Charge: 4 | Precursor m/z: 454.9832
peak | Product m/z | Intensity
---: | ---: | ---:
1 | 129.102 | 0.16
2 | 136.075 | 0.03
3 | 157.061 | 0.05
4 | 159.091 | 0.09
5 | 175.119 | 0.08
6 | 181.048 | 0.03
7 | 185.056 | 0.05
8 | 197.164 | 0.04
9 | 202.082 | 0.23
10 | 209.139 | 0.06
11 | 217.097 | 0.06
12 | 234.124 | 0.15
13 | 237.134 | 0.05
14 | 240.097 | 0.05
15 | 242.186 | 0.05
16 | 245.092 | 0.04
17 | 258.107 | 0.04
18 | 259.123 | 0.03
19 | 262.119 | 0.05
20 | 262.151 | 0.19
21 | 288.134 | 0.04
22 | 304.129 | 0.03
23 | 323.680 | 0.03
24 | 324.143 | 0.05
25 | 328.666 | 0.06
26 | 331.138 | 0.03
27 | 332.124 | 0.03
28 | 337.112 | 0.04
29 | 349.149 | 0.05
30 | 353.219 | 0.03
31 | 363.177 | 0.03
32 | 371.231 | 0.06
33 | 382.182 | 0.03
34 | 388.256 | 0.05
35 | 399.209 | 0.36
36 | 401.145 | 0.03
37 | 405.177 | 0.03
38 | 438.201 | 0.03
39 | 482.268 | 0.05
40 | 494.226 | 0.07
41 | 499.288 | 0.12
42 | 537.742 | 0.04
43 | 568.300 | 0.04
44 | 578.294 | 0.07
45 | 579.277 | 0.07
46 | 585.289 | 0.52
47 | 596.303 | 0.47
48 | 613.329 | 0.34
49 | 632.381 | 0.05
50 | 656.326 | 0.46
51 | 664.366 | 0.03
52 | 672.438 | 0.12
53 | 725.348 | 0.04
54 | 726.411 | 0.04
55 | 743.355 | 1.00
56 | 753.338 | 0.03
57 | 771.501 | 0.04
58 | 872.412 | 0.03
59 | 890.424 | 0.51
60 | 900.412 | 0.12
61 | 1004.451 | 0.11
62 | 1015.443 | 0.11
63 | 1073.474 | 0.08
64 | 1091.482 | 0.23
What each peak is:
y1 +R	175.119
y2 +S	262.151
y3 +H	399.209
y4 +W	585.289
y5 +A	656.326
y5 2+	328.666
y6 +S	743.355
y7 +F	890.424
b2 +KI	242.186
b3 +E	371.231
b4 +Q	499.288
b5 +N	613.329
b6 +L	726.411
y3-NH3	382.182
y6-H2O	725.348
y6-H2O 2+	363.177
y7-H2O	872.412
y8-NH3 2+	494.226
y9-NH3 2+	537.742
b3-H2O	353.219
b5-NH3	596.303
int SN	202.082
int NF-CO	234.124
int EQ-H2O	240.097
int EQ	258.107
int NF	262.119
int WH	324.143
int SNF-H2O	331.138
int SNF	349.149
W immonium	159.091
Candidate sequences:
- KIEQNLSNFSAWHSR (99%)
PTMs: none | Calculated mass: 1815.9016 Da | Error: +1.1 ppm | Backbone bonds with an ion: 12 of 14 | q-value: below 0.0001 | Residues whose order the peaks leave open: K1-I2, S7-N8

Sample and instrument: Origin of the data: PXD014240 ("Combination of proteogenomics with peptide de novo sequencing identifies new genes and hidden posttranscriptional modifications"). The sample analysed here came from Sordaria macrospora. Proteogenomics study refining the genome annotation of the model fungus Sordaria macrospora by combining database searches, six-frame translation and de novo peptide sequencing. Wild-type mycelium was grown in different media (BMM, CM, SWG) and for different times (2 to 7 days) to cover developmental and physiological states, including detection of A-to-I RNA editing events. The sample: strain: R19027 (wild type); genotype: wild type; genome: PRJNA391581; material: mycelium; time: 7 days; medium: BMM liquid medium; method: trypsin digestion, pH 8. Peptides were generated by digestion with trypsin.